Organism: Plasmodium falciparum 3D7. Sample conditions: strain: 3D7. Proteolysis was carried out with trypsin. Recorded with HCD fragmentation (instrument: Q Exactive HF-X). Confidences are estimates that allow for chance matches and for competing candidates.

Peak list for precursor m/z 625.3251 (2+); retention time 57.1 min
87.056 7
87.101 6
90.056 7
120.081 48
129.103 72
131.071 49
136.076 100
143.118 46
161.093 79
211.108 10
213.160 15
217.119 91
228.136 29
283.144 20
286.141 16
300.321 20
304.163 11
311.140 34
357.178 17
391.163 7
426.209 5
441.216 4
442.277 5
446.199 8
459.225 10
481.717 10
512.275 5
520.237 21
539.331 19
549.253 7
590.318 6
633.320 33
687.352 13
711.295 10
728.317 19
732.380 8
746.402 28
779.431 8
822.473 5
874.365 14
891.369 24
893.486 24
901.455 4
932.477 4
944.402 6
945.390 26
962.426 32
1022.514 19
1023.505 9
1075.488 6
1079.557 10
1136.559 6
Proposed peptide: LNEFLLSEER
How sure: 99%
Formula: C55H88N14O19 | Theoretical neutral mass: 1248.6350 Da | Error: +0.5 ppm | Cleavages seen: 7 of 9 | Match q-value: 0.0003 | Taxon: Plasmodium falciparum | Observed mass: 1248.636 Da | Stretches of unproven order: S7-E8, E9-R10
Labelled peaks: 304.163 is y2, 520.237 is y4, 633.320 is y5, 746.402 is y6, 893.486 is y7, 1022.514 is y8, 1136.559 is y9, 228.136 is b2, 357.178 is b3, 211.108 is b2-NH3, 391.163 is internal-NEF, 87.056 is immonium N, 120.081 is immonium F